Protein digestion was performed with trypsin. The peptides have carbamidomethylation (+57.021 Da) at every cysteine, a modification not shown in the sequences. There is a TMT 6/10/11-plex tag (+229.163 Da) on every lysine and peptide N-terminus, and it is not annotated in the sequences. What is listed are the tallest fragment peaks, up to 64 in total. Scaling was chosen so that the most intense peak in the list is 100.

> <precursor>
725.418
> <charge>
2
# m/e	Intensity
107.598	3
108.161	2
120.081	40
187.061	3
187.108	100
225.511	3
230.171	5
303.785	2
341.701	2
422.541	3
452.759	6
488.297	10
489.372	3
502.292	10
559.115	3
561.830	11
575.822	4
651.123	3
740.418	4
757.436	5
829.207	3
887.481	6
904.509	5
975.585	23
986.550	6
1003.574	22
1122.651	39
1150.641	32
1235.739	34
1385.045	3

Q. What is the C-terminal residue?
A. Alanine [A].

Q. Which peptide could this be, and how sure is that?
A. LREEFVFIPA [confident]

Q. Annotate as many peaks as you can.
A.
| m/z | ion |
|---|---|
| 187.108 | y2 |
| 120.081 | imm F |
| 1122.651 | a7 |
| 1150.641 | b7 |
| 975.585 | a6 |
| 1003.574 | b6 |
| 502.292 | b6²⁺ |
| 887.481 | b5-NH3 |
| 986.550 | b6-NH3 |
| 452.759 | b5²⁺ |
| 757.436 | b4 |
| 230.171 | intact tag |
| 904.509 | b5 |
| 575.822 | b7²⁺ |
| 740.418 | b4-NH3 |